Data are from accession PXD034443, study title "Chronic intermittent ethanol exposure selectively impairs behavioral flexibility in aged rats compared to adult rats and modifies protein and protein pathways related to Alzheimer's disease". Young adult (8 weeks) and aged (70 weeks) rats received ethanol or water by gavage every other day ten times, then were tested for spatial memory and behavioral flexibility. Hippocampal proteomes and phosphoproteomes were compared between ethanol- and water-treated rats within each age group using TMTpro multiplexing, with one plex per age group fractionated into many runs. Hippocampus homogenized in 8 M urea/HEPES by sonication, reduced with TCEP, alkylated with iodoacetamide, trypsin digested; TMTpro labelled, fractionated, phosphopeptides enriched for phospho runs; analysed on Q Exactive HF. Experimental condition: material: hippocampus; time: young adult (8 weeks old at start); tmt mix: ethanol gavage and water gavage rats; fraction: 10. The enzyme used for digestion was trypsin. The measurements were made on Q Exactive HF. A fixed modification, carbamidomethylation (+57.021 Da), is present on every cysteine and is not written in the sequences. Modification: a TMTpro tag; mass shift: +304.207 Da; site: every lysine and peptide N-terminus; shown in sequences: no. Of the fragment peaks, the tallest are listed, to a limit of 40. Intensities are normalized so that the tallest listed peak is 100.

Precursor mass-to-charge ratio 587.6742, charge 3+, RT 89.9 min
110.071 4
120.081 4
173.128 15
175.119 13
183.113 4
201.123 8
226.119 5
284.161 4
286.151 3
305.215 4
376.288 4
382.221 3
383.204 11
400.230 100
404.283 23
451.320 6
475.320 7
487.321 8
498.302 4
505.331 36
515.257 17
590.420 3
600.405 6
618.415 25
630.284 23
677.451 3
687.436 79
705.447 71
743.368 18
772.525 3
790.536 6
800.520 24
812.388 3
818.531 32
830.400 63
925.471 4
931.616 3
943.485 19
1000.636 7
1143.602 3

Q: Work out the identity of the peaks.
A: 175.12 [y1] | 400.23 [y3] | 515.26 [y4] | 630.28 [y5] | 743.37 [y6] | 830.40 [y7] | 943.49 [y8] | 1143.60 [y10] | 404.28 [b1] | 505.33 [b2] | 618.42 [b3] | 705.45 [b4] | 818.53 [b5] | 931.62 [b6] | 286.15 [y2-NH3] | 382.22 [y3-H2O] | 383.20 [y3-NH3] | 812.39 [y7-H2O] | 925.47 [y8-H2O] | 487.32 [b2-H2O] | 600.41 [b3-H2O] | 687.44 [b4-H2O] | 800.52 [b5-H2O] | 1000.64 [b7-H2O] | 376.29 [a1] | 590.42 [a3] | 677.45 [a4] | 790.54 [a5] | 173.13 [int. IS-CO] | 183.11 [int. IS-H2O] | 201.12 [int. IS] | 226.12 [int. PQ] | 305.22 [cleaved tag]

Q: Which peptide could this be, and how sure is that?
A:
1. VTISLLSLDDPQR (99%)